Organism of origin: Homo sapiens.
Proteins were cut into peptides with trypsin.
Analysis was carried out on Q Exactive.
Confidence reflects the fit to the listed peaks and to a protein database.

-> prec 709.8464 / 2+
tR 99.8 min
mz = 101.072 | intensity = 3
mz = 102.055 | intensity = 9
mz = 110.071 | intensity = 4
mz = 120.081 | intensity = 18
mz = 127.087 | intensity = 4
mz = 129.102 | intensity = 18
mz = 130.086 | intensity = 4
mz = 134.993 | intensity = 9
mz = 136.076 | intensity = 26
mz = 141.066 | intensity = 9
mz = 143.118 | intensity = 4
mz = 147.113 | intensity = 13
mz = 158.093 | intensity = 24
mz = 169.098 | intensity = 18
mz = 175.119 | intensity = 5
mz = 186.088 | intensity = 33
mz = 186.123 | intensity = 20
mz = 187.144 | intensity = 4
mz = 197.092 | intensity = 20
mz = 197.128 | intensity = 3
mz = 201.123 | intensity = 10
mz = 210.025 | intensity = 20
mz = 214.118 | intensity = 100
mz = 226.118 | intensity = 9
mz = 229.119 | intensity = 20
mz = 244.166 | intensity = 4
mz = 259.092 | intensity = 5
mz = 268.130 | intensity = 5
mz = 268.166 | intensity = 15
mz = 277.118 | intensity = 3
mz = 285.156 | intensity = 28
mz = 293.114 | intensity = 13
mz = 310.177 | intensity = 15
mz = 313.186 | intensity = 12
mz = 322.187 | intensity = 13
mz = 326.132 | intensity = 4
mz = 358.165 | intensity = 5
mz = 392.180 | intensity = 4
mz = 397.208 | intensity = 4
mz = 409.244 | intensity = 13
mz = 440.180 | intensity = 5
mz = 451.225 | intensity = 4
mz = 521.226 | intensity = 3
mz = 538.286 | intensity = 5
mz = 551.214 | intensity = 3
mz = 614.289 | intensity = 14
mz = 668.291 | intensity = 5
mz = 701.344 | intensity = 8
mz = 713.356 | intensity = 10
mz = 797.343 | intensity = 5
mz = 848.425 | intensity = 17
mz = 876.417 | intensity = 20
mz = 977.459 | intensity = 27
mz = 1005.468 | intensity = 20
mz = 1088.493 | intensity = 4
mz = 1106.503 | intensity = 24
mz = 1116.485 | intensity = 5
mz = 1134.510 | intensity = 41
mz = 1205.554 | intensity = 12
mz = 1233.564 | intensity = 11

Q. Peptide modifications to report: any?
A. The answer is no.

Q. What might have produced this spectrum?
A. {"VNVEEFYEVYK": "secure"}

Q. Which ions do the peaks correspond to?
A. imm. E = 102.055, imm. F = 120.081, y1-18 = 129.102, y1-17 = 130.086, imm. Y = 136.076, y1 = 147.113, a2 = 186.123, b2-17 = 197.092, int VE-28 = 201.123, b2 = 214.118, int VE = 229.119, int EE = 259.092, int EF = 277.118, int YE = 293.114, y2 = 310.177, b3 = 313.186, int YEV = 392.180, y3 = 409.244, int EFY = 440.180, y4 = 538.286, y5 = 701.344, y6 = 848.425, y7 = 977.459, y8-18 = 1088.493, y8 = 1106.503

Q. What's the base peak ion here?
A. The m/z 214.118 peak is b2, meaning the first 2 residues (VN), charge 1+.

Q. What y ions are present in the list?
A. y1, y2, y3, y4, y5, y6, y7 and y8.

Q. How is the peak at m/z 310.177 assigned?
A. The peak at m/z 310.177 is assigned to y2, which represents the last 2 residues (YK), charge 1+.

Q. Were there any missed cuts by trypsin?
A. Missed cleavages: none.